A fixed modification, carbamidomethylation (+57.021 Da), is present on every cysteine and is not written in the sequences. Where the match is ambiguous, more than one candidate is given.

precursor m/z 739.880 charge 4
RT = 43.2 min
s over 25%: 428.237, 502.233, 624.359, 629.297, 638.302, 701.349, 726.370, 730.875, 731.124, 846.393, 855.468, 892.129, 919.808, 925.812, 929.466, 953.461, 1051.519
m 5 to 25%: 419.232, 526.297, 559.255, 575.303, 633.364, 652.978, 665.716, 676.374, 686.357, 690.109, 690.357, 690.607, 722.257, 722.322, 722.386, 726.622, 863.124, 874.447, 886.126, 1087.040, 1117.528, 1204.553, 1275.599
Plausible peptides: {"VATEQRVAPVTLPSGRTLHPSQCTSTY": 0.90}
PTMs: only the fixed ones
Formula: C126H206N38O42S
Source protein: Uncharacterized protein (CHLRE_06g251400v5, A8HYN3)
Residues: 494-520
Taxon: Chlamydomonas reinhardtii
Measured neutral mass: 2955.491 Da
Residues whose order the peaks leave open: V1-A2, T3-V7, P9-V10, T11-L12, P13-T24
Peak labels: {"y15++": 846.393, "y17++ +TL": 953.461, "y19++ +PV": 1051.519, "y19+++": 701.349, "y20++ +A": 1087.040, "y25+++": 929.466, "b8+": 855.468, "b8++": 428.237, "b10++ +PV": 526.297, "b12++ +TL": 633.364, "b24+++": 863.124, "b25+++ +S": 892.129, "b26+++ +T": 925.812, "b8-H2O++": 419.232, "b12-H2O++": 624.359}

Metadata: The sample under study is from Chlamydomonas reinhardtii. Sample details: run type: fraction series; strain: UTEX 90; material: whole-cell native extract; treatment: DSSO crosslinking (0.5 mM, 1 hour); extract: size exclusion chromatography fraction of native extract; fraction: SEC fraction 15. Digestion enzyme: chymotrypsin. Precursors were fragmented using CID; instrument: Orbitrap Fusion Lumos.